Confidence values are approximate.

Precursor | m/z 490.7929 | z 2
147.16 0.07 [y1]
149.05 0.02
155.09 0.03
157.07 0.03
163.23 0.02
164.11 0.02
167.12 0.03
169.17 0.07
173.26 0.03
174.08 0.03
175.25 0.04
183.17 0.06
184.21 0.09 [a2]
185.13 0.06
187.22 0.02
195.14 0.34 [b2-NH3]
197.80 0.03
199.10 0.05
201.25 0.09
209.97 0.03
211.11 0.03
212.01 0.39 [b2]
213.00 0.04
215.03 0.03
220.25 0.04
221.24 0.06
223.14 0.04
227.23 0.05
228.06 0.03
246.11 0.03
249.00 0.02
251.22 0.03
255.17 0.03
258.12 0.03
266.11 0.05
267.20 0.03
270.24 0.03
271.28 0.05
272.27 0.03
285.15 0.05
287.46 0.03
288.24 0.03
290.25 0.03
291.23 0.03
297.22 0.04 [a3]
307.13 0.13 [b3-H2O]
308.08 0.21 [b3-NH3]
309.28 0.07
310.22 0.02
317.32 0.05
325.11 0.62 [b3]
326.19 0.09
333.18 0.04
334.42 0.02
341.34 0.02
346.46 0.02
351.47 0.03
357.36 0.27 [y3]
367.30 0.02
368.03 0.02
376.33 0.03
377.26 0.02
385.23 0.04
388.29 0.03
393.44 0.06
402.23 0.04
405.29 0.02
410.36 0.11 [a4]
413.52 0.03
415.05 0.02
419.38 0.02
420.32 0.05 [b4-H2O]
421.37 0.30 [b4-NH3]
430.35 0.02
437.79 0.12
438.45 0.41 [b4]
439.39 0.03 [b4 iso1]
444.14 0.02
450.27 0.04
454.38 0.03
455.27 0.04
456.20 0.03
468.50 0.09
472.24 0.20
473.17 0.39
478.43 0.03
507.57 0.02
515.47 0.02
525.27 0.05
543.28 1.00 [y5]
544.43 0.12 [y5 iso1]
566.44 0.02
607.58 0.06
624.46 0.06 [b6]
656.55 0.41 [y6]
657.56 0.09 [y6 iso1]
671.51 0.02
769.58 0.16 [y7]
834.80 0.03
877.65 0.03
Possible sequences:
1. NPLLGEPLK, very likely, 95%
Formula: C45H77N11O13 | Calculated monoisotopic mass: 979.5702 Da | Precursor mass error: +1.0 ppm | Intensity explained: 59% | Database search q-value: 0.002 | Organism: Mus musculus | Order taken from the database: N1-P2, G5-E6, P7-L8

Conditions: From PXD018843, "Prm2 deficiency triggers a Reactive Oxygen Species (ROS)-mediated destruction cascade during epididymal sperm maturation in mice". The analysed material came from Mus musculus. The peptides come from proteins digested with trypsin. The instrument was LTQ Orbitrap Elite, and the fragmentation method was CID. Fragments were measured at unit resolution, so match them within 0.5 m/z.